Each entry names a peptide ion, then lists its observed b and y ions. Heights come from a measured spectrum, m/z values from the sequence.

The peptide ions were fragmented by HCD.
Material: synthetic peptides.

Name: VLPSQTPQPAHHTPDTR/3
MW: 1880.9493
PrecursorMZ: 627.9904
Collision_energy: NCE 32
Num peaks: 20
175.119 3 y1+
213.160 15 b2+
276.167 100 y2+
363.680 4 y6++
432.210 5 y7++
488.246 13 y4+
516.255 21 y9++
589.294 13 y5+
628.810 52 y11++
679.334 22 y12++
726.353 17 y6+
743.363 8 y13++
786.879 31 y14++
835.406 40 y15++
863.412 7 y7+
934.449 1 y8+
1031.502 16 y9+
1159.560 1 y10+
1256.613 9 y11+
1357.661 1 y12+

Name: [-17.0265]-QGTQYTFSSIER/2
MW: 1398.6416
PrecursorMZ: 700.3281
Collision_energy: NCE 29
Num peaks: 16
169.061 2 b2+
175.119 13 y1+
270.108 10 b3+
304.162 13 y2+
398.167 56 b4+
417.246 7 y3+
504.278 21 y4+
561.230 21 b5+
565.777 2 y9++
591.310 52 y5+
662.278 11 b6+
738.378 62 y6+
809.346 1 b7+
839.426 100 y7+
1002.489 50 y8+
1130.548 3 y9+

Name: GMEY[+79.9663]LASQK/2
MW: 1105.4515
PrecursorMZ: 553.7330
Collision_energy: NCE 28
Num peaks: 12
147.113 25 y1+
189.069 38 b2+
275.171 6 y2+
318.112 5 b3+
362.203 38 y3+
433.241 26 y4+
459.702 14 y7++
525.222 28 y8++
546.325 28 y5+
561.141 7 b4+
789.354 65 y6+
918.397 100 y7+

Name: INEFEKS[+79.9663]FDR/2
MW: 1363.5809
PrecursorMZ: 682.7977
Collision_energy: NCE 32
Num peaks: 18
175.119 81 y1+
228.134 100 b2+
290.146 12 y2+
357.177 74 b3+
366.657 5 y5++
437.214 40 y3+
504.245 14 b4+
504.713 17 y7++
569.234 29 y8++
604.213 22 y4+
626.256 52 y9++
633.288 12 b5+
732.308 8 y5+
761.383 6 b6+
861.350 7 y6+
1008.419 21 y7+
1137.461 14 y8+
1251.504 4 y9+